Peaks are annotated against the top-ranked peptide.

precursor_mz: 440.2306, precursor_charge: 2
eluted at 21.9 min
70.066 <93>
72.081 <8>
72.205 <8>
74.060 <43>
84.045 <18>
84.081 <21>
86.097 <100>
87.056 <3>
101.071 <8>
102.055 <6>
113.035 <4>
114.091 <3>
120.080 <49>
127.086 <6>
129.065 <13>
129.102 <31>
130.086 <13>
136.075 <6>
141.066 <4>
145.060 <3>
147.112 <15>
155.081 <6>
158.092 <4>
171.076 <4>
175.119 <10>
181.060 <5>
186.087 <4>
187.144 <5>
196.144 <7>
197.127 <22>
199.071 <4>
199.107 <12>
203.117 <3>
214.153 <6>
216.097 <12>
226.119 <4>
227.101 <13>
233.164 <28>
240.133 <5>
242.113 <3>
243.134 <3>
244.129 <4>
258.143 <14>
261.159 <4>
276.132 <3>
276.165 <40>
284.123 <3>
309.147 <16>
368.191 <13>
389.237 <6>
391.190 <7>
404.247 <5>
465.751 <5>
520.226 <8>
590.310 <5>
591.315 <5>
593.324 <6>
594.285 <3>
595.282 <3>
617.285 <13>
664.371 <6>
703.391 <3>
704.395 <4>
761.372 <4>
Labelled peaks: y1+ at 147.112 | y3+ at 389.237 | y5+ at 593.324 | b2+ at 216.097 | y1-H2O+ at 129.102 | y1-NH3+ at 130.086 | y2-H2O+ at 258.143 | y7-NH3+ at 761.372 | b2-NH3+ at 199.071 | a1+ at 74.060 | AGF internal at 276.132 | imm(E-H2O) at 84.045 | imm(K-NH3) at 84.081 | imm(L/I) at 86.097 | imm(N) at 87.056 | imm(E) at 102.055 | imm(F) at 120.080
Best match: TNAGFLEK
Estimated probability: 98%
Theoretical neutral mass: 878.4498 Da; Error: -3.6 ppm; Bonds covered: 4 of 7; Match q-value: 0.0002; Measured neutral mass: 878.447 Da; Order taken from the database: T1-N2, G4-F5, L6-E7

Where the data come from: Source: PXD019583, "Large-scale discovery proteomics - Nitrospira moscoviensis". Species sampled: Nitrospira moscoviensis. Sample details: run type: fraction series; strain: M-1; genome: NZ_CP011801.1; material: cells; medium: NOB mineral salts medium with nitrite; setting: membrane bioreactor, steady state; extract: soluble protein fraction, high pH reversed-phase fractionated; fraction: high pH fraction 2. Digestion was done with trypsin. Acquisition was done on Q Exactive.